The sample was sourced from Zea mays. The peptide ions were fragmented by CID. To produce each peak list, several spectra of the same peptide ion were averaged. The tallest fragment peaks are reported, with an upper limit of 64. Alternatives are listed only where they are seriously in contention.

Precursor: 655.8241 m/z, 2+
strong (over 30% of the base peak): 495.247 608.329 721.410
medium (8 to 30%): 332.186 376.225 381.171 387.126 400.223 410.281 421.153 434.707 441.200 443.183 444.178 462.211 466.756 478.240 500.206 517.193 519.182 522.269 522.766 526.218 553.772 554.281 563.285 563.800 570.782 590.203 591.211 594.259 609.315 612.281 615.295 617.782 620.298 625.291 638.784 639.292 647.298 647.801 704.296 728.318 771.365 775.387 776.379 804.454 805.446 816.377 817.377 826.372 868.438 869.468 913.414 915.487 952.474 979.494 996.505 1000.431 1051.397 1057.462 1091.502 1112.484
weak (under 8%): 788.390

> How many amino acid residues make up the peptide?
11 amino acid residues.

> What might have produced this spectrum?
ADQQM(ox)LIYQGK
Match probability: 99%
Lower-ranked matches: -

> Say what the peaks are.
332.186	y3
495.247	y4
608.329	y5
721.410	y6
868.438	y7
996.505	y8
620.298	y10++
443.183	b4
590.203	b5
816.377	b7
804.454	y7-CH4SO
979.494	y8-NH3
554.281	y9-NH3++
526.218	b5-CH4SO
639.292	b6-CH4SO
788.390	a7
647.298	prec-NH3++
519.182	internal-DQQM(ox)
805.446	y7-CH4SO iso1

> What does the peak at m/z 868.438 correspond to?
The peak at m/z 868.438 is the ion y7, which here means the last 7 residues (MLIYQGK), charge 1+.